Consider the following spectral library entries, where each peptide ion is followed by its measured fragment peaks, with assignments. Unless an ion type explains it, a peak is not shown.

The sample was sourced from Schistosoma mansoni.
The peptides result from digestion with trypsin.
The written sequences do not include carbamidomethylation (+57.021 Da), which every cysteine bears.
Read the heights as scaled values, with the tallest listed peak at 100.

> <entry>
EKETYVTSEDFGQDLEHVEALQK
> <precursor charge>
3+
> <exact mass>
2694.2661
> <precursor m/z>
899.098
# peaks
201.1234,9 internal VT;237.1234,12 internal TY-CO;240.1342,100 b2-H2O;257.1605,22 y2-H2O;258.1447,72 b2
265.1187,13 internal TY;275.1712,23 y2;332.1094,13 internal SED;369.1766,28 b3-H2O;376.1507,17 internal ETY-H2O
387.1870,48 b3;388.2548,21 y3;394.1617,14 internal ETY;433.1559,18 internal TSED;459.2922,36 y4
470.2245,15 b4-H2O;488.2348,12 b4;588.3348,45 y5;633.2859,11 b5-H2O;651.2993,15 b5
687.4032,41 y6;732.3555,24 b6-H2O;750.3670,17 b6;824.4625,72 y7;833.4025,11 b7-H2O
953.5079,42 y8;1066.5898,33 y9;1181.6157,56 y10;1366.6973,65 y12;1513.7677,28 y13
1844.8544,16 y16
//
Match confidence: secure, 99%

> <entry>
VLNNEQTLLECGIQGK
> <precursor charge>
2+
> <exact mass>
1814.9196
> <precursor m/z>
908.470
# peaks
129.1024,40 y1-H2O;130.0867,9 y1-NH3;147.1131,8 y1;185.1650,47 a2;204.1349,36 y2
213.1601,34 b2;228.1344,13 internal LN;229.0937,24 internal NN;244.0933,11 internal NE;314.1833,37 y3-H2O
315.1666,33 y3-NH3;327.2029,16 b3;332.1931,49 y3;342.1776,8 internal LNN;358.1361,28 internal NNE
502.2990,42 y5;553.2614,12 b5-NH3;570.2875,11 b5;662.3299,78 y6;773.3632,22 y7-H2O
791.3749,100 y7;904.4557,90 y8;1017.5424,67 y9;1118.5928,72 y10;1229.6221,45 y11-NH3
1246.6436,41 y11;1375.6858,15 y12;1489.7244,21 y13
//
Match confidence: secure, 99%

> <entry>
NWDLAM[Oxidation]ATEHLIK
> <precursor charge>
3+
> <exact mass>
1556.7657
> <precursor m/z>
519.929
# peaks
110.0705,63 immonium H;129.1026,92 y1-H2O;130.0866,54 y1-NH3;147.1129,62 y1;159.0917,93 immonium W
260.1978,19 y2;273.1348,100 a2;284.1039,23 b2-NH3;300.1557,32 internal DLA;301.1305,11 b2
368.1576,15 internal TEH;373.2817,10 y3;380.1942,15 internal EHL;481.2424,28 internal TEHL;510.3421,26 y4
639.3811,10 y5;740.4279,34 y6;811.4722,76 y7;894.5084,24 y8-CH4SO;958.5004,24 y8
965.5432,15 y9-CH4SO;1029.5375,16 y9
//
Match confidence: probable, 95%

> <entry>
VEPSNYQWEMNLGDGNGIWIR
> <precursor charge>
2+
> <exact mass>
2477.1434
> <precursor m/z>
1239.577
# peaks
175.1185,18 y1;185.0922,5 internal PS;228.1346,4 internal NL;281.1239,9 internal PSN-H2O;288.2026,5 y2
292.1301,6 internal YQ;299.1349,26 internal PSN;462.1979,12 internal PSNY;474.2819,32 y3;590.2568,8 internal PSNYQ
644.3878,8 y5;815.4520,100 y7;930.4807,10 y8;987.5014,72 y9;1100.5870,18 y10
1197.6101,9 y11-NH3;1214.6296,35 y11;1345.6599,56 y12;1474.7050,62 y13;1660.7905,90 y14
1771.8248,8 y15-NH3;1788.8379,25 y15
//
Match confidence: secure, 99%